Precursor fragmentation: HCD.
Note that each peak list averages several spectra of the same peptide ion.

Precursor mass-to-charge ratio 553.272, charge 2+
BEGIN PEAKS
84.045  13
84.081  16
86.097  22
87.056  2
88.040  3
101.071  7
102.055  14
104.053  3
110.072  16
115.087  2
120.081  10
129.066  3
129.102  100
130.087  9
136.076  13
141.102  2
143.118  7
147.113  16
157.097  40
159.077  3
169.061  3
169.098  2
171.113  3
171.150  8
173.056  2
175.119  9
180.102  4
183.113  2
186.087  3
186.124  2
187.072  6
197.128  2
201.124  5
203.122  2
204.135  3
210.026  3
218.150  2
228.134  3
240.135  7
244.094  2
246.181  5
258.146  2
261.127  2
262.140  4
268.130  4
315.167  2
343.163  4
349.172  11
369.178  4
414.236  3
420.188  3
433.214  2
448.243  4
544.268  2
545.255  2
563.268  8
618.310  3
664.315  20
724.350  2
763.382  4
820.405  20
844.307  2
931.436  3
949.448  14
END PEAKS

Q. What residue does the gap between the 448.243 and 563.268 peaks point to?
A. The gap is 115.025, which matches serine (S) with formylation, residue mass 115.027.

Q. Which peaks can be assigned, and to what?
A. y1 = 147.113 | y2 = 262.140 | y3 = 349.172 | y4 = 448.243 | y5 = 563.268 | y6 = 664.315 | y7 = 763.382 | y8 = 820.405 | y9 = 949.448 | b2 = 157.097 | b4 = 343.163 | y1-NH3 = 130.087 | y5-H2O = 545.255 | y9-H2O = 931.436 | b3-H2O = 268.130 | a2 = 129.102 | a3 = 258.146 | a4 = 315.167 | precursor-H2O 2+ = 544.268 | int EG-CO = 159.077 | int EG-H2O = 169.061 | int VT-H2O = 183.113 | int EG = 187.072 | int VT = 201.124 | immonium E-H2O = 84.045 | immonium K-NH3 = 84.081 | immonium D = 88.040 | immonium E = 102.055

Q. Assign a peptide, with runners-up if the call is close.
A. GVEGVTS(+27.99)VSDK (confidence 99%)

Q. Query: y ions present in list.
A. y1, y2, y3, y4, y5, y6, y7, y8 and y9.

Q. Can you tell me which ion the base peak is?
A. m/z 129.102, ion a2, the first 2 residues (GV), charge 1+, minus CO.

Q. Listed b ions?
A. b2 and b4.

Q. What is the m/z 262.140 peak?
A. The peak at m/z 262.140 belongs to y2, i.e. the last 2 residues (DK), charge 1+.